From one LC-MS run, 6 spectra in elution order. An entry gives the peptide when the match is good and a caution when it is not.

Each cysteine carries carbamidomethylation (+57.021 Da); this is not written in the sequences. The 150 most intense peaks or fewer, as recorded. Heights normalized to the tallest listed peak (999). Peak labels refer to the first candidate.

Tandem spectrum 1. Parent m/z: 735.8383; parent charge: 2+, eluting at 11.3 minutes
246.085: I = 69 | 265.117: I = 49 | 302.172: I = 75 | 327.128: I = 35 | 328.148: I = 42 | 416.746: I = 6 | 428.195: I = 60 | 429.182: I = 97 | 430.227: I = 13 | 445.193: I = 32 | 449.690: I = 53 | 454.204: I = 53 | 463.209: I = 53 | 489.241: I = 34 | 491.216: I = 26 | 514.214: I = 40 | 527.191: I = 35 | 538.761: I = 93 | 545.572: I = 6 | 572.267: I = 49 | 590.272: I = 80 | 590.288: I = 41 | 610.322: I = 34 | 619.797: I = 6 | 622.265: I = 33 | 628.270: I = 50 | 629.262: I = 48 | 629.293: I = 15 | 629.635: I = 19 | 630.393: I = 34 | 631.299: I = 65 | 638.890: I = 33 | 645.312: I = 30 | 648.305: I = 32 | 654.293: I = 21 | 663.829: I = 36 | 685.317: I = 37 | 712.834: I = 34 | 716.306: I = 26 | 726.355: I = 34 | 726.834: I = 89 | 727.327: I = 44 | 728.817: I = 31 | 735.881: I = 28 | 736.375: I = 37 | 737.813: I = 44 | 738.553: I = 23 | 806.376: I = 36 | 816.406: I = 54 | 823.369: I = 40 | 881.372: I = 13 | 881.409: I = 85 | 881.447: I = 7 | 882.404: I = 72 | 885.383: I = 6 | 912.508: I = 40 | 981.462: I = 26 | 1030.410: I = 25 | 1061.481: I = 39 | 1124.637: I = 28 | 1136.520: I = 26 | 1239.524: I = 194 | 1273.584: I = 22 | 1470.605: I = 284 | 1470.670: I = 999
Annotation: -
Assignment: no reliable match
Neutral mass: 1469.662 Da

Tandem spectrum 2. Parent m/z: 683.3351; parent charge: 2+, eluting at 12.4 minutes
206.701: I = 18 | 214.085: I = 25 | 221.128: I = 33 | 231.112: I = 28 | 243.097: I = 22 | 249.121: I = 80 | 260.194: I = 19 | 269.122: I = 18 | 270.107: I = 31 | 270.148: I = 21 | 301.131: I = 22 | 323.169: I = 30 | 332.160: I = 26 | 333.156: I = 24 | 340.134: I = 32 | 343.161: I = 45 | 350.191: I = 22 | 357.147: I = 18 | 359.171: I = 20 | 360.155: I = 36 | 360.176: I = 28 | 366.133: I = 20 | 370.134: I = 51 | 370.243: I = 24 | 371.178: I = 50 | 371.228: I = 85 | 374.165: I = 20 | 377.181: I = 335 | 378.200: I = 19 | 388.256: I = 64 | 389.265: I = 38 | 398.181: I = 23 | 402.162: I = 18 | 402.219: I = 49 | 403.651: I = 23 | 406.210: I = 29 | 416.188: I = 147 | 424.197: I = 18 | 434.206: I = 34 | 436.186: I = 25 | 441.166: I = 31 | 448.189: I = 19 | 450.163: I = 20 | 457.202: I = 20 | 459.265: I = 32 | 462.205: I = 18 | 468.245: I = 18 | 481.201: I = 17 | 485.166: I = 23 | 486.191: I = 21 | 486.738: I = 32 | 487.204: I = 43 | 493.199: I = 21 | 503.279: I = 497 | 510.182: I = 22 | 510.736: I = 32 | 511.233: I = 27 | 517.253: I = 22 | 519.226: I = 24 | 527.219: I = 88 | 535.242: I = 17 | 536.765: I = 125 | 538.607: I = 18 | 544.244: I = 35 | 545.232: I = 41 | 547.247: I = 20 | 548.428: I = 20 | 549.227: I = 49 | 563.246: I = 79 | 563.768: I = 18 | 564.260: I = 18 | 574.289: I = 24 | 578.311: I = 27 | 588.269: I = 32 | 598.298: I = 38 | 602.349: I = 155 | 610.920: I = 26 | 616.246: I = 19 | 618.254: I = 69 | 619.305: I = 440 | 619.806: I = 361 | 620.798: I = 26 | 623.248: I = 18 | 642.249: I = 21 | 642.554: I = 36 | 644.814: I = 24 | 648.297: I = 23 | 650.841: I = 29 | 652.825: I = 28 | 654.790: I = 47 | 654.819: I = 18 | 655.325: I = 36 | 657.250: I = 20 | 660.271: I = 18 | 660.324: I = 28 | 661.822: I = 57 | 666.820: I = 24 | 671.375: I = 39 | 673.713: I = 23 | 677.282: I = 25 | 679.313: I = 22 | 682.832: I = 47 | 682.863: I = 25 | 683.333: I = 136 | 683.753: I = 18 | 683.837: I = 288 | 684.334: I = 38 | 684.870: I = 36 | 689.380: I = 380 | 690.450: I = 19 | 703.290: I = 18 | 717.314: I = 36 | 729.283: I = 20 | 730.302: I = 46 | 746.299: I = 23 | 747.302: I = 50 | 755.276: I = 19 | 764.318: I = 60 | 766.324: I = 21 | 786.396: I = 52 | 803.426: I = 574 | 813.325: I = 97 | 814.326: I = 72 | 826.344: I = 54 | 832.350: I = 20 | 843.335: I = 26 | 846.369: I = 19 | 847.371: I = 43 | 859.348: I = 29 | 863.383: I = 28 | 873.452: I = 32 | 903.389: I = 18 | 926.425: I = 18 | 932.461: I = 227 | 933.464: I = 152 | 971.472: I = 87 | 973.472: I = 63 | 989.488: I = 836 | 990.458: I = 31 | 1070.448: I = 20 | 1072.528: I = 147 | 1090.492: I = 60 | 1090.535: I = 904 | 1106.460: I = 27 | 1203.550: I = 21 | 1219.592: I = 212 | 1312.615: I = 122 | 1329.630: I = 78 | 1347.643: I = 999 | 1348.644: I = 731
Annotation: -
Assignment: none found
Neutral mass: 1364.656 Da

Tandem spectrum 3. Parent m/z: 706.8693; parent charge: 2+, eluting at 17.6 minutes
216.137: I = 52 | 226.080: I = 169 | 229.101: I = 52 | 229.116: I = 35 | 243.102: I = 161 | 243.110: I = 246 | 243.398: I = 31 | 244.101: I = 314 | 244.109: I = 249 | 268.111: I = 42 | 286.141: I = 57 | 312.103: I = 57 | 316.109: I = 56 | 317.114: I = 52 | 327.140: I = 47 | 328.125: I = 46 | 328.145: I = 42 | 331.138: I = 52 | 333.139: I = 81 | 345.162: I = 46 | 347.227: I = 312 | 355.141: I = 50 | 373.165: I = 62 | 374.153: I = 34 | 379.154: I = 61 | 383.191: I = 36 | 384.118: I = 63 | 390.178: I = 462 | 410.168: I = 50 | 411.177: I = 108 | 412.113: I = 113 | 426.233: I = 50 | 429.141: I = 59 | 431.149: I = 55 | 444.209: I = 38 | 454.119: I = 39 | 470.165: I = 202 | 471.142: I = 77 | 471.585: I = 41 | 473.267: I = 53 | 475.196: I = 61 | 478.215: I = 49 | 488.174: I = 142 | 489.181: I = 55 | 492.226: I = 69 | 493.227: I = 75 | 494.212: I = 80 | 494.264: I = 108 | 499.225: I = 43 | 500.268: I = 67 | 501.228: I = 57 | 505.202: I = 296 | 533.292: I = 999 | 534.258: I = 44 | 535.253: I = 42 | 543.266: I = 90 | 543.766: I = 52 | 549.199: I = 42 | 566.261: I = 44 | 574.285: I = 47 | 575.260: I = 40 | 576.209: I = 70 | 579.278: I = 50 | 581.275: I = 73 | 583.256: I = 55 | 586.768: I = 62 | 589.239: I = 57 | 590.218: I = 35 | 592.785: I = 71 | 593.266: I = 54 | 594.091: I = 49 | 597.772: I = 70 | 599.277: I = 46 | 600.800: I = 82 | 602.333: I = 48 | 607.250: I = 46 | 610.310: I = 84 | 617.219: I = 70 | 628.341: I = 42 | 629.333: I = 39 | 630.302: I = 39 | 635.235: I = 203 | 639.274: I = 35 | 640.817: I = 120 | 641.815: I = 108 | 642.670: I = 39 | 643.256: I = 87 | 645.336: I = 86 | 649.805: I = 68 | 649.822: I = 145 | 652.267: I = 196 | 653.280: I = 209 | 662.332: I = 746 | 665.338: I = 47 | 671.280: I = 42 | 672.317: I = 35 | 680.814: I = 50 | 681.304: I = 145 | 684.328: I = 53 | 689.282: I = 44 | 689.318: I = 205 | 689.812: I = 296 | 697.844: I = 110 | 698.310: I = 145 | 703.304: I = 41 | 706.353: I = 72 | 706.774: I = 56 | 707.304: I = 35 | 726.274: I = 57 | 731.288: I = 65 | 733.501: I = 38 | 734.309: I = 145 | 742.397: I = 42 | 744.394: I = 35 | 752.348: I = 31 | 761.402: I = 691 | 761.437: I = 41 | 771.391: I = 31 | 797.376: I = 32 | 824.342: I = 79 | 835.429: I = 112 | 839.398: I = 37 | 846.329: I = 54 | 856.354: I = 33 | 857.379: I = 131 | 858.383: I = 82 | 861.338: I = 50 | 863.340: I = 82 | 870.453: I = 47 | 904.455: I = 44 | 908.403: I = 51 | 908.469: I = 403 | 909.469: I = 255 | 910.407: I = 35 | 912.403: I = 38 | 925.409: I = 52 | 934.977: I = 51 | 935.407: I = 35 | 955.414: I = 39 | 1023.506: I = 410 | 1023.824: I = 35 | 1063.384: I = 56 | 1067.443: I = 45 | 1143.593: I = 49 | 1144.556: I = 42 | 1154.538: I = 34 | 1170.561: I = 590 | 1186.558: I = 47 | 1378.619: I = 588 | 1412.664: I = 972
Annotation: -
Assignment: unknown
Neutral mass: 1411.724 Da
Some peaks fit a peptide that may have been co-isolated: NQFDFVEGEISK, 2+, precursor 706.84. Ions: b2 243.11, y3 347.23, b3 390.18, b4 505.20, y5 533.29, y6 662.33, y7 761.40, y8 908.47, y9 1023.51, y10 1170.56

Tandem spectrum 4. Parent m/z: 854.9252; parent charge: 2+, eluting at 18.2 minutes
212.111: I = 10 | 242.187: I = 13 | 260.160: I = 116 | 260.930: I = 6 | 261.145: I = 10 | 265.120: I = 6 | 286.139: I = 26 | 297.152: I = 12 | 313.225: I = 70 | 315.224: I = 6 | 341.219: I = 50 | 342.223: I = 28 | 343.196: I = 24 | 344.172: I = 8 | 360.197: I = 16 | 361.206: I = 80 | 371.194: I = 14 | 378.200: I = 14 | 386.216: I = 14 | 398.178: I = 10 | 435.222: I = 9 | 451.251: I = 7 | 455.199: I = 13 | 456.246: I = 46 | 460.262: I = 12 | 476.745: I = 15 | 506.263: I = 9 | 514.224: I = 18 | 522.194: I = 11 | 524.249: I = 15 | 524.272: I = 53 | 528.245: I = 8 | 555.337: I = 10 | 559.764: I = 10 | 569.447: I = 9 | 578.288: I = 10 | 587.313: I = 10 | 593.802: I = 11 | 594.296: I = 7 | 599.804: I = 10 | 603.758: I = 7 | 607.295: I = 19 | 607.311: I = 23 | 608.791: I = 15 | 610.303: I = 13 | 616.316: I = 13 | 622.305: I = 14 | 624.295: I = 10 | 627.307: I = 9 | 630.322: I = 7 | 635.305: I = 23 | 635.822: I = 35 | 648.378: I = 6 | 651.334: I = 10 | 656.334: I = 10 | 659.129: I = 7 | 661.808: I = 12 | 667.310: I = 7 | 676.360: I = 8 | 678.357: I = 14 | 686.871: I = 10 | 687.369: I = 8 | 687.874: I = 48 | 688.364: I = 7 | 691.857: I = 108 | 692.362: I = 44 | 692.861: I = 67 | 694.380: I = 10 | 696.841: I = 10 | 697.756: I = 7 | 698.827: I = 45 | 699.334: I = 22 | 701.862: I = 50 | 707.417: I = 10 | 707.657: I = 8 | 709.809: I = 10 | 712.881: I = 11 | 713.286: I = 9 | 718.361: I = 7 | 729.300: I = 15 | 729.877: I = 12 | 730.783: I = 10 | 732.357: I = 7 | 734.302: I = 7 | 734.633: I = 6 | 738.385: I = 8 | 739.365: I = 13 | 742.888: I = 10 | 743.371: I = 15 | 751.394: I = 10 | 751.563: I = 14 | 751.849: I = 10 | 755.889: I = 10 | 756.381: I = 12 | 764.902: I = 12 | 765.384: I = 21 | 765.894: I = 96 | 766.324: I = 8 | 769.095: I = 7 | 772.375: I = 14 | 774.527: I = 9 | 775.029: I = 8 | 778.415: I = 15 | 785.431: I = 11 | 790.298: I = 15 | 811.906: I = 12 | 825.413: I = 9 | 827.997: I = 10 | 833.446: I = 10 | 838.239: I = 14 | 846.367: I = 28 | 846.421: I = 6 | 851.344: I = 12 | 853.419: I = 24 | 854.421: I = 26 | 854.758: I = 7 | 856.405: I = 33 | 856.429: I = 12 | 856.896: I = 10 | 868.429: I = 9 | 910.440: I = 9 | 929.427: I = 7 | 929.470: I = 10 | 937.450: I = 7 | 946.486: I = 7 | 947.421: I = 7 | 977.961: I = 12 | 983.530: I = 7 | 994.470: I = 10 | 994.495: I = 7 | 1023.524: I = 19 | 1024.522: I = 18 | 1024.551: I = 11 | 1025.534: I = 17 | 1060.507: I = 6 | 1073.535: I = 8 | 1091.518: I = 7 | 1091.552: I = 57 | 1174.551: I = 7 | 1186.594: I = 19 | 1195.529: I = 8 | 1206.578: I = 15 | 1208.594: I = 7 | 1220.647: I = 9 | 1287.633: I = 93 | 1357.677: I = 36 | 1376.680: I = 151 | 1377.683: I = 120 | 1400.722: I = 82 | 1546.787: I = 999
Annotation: -
Assignment: unidentified
Neutral mass: 1707.836 Da

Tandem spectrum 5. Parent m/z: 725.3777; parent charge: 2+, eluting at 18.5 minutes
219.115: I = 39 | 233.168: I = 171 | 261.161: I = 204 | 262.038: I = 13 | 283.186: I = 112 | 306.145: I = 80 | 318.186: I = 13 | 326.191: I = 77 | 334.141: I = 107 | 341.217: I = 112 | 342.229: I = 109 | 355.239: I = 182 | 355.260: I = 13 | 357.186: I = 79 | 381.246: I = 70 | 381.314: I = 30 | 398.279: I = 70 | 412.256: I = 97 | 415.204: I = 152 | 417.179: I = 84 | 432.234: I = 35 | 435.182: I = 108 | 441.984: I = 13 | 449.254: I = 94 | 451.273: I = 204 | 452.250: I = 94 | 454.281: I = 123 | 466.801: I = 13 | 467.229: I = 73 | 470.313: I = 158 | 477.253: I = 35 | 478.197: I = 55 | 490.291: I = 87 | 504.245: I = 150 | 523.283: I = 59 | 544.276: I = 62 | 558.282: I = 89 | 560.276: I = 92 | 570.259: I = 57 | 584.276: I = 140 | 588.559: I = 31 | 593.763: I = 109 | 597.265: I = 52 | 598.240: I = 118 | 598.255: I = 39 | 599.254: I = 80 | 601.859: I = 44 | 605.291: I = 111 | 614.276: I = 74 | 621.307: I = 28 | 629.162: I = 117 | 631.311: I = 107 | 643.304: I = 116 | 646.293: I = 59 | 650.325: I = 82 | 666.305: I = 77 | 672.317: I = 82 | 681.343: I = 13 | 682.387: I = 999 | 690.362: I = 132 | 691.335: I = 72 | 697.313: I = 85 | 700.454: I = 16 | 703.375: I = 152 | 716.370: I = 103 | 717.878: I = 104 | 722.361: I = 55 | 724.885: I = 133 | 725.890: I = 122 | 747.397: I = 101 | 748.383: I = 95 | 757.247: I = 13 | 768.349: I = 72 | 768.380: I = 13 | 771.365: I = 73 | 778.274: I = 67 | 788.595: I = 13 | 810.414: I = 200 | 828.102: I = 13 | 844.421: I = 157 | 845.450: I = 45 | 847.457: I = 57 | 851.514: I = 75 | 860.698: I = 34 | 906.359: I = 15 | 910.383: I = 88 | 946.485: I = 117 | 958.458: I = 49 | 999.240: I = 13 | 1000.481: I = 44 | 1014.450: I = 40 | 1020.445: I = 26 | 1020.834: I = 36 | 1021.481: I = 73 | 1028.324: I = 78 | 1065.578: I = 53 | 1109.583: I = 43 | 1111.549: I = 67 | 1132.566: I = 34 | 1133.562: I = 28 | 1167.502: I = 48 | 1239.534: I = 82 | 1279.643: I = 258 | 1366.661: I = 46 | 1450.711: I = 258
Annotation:
490.29	y4
690.36	y6
747.40	y7
341.22	b3
412.26	b4
703.38	b6
1021.48	y9-NH3
523.28	b5-NH3
716.37	p-H2O 2+
Assignment: NLLAQYGEALETK (50%)
Neutral mass: 1448.741 Da

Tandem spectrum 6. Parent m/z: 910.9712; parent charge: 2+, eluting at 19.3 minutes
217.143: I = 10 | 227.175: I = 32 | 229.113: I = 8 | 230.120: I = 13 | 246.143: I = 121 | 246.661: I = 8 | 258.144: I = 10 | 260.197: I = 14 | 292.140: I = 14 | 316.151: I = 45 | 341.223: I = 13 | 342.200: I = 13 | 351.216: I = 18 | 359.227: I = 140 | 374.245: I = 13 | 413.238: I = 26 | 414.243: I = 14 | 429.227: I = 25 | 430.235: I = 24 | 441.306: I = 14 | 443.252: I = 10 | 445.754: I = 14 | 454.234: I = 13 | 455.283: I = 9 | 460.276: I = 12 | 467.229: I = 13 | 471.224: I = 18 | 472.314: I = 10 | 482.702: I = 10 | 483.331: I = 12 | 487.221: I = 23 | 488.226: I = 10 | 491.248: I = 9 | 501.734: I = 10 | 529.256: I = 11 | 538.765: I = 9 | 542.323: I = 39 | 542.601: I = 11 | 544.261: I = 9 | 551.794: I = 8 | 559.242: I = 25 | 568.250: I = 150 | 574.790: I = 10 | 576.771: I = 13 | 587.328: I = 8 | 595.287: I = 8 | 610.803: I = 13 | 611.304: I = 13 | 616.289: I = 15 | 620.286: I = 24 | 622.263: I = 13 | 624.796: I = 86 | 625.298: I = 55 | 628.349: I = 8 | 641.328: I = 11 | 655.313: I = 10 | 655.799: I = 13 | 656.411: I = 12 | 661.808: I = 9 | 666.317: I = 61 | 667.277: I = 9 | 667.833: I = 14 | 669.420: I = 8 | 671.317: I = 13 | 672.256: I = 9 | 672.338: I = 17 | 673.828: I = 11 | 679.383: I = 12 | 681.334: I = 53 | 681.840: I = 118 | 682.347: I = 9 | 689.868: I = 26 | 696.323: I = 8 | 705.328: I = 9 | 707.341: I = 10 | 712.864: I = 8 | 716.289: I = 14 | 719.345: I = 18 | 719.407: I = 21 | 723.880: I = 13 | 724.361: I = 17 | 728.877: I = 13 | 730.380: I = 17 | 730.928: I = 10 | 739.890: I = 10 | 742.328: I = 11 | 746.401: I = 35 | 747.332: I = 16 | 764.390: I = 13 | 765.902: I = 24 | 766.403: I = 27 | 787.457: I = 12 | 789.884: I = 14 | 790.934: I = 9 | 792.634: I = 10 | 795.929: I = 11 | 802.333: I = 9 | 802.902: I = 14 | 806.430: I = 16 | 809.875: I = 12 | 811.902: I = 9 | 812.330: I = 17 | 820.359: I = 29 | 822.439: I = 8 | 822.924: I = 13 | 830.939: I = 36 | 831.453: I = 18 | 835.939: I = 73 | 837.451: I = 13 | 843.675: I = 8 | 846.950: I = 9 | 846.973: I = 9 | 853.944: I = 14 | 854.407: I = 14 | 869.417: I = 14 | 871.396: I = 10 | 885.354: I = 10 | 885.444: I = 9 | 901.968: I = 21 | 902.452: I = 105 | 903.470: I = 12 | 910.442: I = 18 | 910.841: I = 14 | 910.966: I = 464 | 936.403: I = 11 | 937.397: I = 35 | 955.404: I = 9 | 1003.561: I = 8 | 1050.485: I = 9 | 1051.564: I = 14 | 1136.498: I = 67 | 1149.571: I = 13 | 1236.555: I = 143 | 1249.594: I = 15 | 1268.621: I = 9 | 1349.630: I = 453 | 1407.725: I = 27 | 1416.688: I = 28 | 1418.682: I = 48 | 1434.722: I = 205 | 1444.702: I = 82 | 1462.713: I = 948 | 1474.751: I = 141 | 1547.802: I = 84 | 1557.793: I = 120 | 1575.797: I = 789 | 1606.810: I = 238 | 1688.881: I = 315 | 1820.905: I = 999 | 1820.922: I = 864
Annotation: -
Assignment: not identified
Neutral mass: 1819.928 Da

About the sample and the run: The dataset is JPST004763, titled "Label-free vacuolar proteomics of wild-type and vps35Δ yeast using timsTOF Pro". Sample source (organism): Saccharomyces cerevisiae. Vacuoles were isolated from wild-type and vps35 deletion Saccharomyces cerevisiae grown to stationary phase and analysed by label-free proteomics. The aim was to identify retromer cargoes that accumulate in vacuoles when the retromer subunit Vps35 is missing. The sample: strain: BY4741; material: isolated vacuoles; genotype: wild type; time: stationary phase. The protease used was trypsin. Spectra were acquired on timsTOF Pro.